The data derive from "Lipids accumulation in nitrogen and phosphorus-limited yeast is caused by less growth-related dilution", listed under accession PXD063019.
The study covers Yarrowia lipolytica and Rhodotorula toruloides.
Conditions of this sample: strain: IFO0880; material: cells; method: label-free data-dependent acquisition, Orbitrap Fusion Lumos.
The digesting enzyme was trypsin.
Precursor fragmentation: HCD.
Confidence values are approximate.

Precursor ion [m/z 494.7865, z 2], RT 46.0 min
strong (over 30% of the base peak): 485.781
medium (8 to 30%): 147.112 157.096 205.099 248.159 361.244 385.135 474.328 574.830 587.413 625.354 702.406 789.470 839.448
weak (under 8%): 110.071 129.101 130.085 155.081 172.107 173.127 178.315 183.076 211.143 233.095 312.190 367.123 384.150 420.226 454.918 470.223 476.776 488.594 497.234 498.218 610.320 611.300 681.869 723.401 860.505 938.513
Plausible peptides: {"QASDLLLTK": 0.99}
Precursor error: -1.6 ppm
Matched intensity: 61%
Measured neutral mass: 987.558 Da
Fragment annotation: 129.101: y1-H2O, 130.085: y1-NH3, 147.112: y1, 172.107: a2, 183.076: b2-NH3, 248.159: y2, 361.244: y3, 384.150: b4-H2O, 385.135: b4-NH3, 474.328: y4, 485.781: prec-H2O++, 497.234: b5-H2O, 498.218: b5-NH3, 587.413: y5, 610.320: b6-H2O, 611.300: b6-NH3, 723.401: b7-H2O, 789.470: y7, 860.505: y8